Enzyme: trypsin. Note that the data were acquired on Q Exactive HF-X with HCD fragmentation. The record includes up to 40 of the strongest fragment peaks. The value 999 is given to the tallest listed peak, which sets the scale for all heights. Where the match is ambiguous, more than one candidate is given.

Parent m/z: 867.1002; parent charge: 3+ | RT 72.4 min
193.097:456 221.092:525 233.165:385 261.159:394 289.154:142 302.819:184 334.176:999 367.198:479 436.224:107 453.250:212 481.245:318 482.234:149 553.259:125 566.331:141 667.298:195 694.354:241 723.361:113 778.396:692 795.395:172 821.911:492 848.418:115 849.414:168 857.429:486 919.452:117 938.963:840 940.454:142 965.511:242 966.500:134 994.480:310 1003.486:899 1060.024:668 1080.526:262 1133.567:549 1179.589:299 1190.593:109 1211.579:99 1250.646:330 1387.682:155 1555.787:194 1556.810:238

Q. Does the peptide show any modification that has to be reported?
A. Modifications to report: none.

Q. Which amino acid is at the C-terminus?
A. Lysine, K.

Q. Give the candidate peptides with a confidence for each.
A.
* GYIFLEYASPAHAVDAVKNADGYK (high)

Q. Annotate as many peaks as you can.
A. 334.18 [b3]; 1003.49 [y19 2+]; 938.96 [y18 2+]; 778.40 [y15 2+]; 1060.02 [y20 2+]; 1133.57 [y21 2+]; 221.09 [b2]; 821.91 [y16 2+]; 857.43 [y17 2+]; 367.20 [y3]; 193.10 [a2]; 261.16 [int(IF)]; 233.17 [int(IF-CO)]; 1250.65 [y12]; 481.25 [b4]; 994.48 [y19-H2O 2+]; 1179.59 [y11]; 1080.53 [y10]; 965.51 [y9]; 694.35 [y13 2+]; 453.25 [a4]; 667.30 [y6]; 1555.79 [y15]; 795.40 [y7]; 1387.68 [y13]; 482.23 [y4]; 553.26 [y5]; 848.42 [y17-H2O 2+]; 723.36 [b6]